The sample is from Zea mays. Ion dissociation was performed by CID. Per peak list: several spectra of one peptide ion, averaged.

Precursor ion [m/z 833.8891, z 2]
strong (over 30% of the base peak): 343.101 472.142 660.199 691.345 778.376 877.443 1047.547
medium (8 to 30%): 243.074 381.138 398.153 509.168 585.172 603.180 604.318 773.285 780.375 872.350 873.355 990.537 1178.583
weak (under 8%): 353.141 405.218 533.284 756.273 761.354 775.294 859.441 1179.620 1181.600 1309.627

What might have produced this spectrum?
QAC(+57.02)EMGLVSSAQMVR [very high, 99%]

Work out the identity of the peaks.
y3 at 405.218; y4 at 533.284; y5 at 604.318; y6 at 691.345; y7 at 778.376; y8 at 877.443; y9 at 990.537; y10 at 1047.547; y11 at 1178.583; y7-NH3 at 761.354; y8-H2O at 859.441; b3-NH3 at 343.101; b4-NH3 at 472.142; b5-NH3 at 603.180; b6-NH3 at 660.199; b7-NH3 at 773.285; b8-NH3 at 872.350

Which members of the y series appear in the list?
y3, y4, y5, y6, y7, y8, y9, y10 and y11.

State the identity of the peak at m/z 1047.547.
The ion y10 accounts for m/z 1047.547: the last 10 residues (GLVSSAQMVR), charge 1+.